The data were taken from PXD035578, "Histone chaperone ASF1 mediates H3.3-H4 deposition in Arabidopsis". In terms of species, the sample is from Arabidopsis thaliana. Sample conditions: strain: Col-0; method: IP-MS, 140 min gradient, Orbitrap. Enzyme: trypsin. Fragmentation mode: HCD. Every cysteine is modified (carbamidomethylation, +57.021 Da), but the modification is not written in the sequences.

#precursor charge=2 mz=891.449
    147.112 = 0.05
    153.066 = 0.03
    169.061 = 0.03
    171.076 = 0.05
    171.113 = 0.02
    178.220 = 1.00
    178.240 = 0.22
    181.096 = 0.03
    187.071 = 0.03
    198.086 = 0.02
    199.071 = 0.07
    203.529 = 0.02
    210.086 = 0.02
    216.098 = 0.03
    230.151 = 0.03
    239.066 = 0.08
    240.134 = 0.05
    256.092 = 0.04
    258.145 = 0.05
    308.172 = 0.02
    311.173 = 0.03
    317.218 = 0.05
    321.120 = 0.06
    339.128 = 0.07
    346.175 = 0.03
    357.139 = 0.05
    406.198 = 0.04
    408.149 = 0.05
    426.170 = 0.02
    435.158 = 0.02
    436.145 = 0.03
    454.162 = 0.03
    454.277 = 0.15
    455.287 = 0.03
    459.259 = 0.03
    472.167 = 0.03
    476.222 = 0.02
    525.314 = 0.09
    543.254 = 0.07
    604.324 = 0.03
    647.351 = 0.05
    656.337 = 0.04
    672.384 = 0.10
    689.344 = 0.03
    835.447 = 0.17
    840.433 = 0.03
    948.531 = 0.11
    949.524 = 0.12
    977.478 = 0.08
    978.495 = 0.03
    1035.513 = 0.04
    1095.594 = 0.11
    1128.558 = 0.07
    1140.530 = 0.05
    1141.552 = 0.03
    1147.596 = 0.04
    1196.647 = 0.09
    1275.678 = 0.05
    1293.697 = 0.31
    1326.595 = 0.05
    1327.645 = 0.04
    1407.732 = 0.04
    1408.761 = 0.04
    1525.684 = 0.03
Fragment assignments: y1 +K = 147.11; y3 +GL = 317.22; y4 +H = 454.28; y5 +A = 525.31; y6 +F = 672.38; y7 +Y = 835.45; y8 +L = 948.53; y9 +F = 1095.59; y10 +T = 1196.65; y11 +P = 1293.70; y11++ = 647.35; y12 +N = 1407.73; b2 +EG = 187.07; y11-H2O = 1275.68; b2-H2O = 169.06; b3-H2O = 256.09; b4-H2O = 357.14; b5-NH3 = 472.17; internal HGL = 308.17; internal PTF = 346.18; internal PTFL = 459.26
Best candidate: EGSTNPTFLYFAHGLK
Confidence: 99%
Formula: C83H120N20O24 | Bond coverage: 12 of 15 | Measured neutral mass: 1780.883 Da